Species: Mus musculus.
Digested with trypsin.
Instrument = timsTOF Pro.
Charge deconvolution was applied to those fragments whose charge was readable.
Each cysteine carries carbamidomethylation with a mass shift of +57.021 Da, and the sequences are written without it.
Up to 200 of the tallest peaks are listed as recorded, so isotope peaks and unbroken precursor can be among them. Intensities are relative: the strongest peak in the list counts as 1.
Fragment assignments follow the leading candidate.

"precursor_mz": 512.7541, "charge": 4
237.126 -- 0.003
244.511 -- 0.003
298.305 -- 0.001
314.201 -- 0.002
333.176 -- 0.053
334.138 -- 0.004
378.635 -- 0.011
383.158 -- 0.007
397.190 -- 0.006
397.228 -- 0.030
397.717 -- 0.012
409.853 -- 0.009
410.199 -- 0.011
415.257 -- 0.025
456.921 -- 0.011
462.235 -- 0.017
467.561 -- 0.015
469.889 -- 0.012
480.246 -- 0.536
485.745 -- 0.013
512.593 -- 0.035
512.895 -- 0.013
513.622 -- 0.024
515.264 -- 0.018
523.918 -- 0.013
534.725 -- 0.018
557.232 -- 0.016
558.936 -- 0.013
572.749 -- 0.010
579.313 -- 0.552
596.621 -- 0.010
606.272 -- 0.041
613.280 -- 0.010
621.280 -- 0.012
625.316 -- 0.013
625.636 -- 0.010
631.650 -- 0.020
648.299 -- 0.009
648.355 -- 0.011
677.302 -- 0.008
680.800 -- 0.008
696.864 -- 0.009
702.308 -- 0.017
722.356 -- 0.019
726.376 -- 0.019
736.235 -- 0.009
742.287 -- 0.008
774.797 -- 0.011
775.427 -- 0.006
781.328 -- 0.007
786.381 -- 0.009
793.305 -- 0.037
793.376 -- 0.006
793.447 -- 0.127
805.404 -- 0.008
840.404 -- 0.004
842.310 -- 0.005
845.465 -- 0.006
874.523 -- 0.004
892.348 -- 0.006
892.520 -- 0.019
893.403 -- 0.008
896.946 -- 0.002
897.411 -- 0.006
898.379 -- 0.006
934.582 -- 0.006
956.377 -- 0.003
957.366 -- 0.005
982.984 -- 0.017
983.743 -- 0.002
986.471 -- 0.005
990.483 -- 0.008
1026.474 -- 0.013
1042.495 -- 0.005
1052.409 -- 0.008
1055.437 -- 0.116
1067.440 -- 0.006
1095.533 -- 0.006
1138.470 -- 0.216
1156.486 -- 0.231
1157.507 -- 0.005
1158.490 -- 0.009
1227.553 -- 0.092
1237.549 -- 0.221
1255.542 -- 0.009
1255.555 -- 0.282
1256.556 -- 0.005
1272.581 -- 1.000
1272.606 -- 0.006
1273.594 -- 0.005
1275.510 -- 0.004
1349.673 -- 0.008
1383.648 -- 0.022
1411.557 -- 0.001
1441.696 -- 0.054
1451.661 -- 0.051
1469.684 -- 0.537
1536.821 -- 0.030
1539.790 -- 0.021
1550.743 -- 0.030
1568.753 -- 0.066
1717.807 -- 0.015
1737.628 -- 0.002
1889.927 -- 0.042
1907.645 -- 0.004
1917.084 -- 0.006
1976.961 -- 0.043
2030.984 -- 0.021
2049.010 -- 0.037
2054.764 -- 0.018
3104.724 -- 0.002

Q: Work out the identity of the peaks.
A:
- y5, 579.31
- b12, 1469.68
- y4, 480.25
- b11, 1255.56
- b10, 1156.49
- b11-H2O, 1237.55
- b10-H2O, 1138.47
- y6, 793.45
- b9, 1055.44
- a11, 1227.55
- b13, 1568.75
- a12, 1441.70
- y3, 333.18
- y16, 1976.96
- y15, 1889.93
- b7, 793.31
- y6++, 397.23
- b13-H2O, 1550.74
- int. TVK[hydroxyisobutyryl], 415.26
- y7, 892.52
- y4-H2O, 462.24
- b11 isotope, 1256.56
- int. FAD, 334.14
- b8, 956.38

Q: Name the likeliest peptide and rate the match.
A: {"ASEAHCHYVTVK[hydroxyisobutyryl]VFADK": "fairly high"}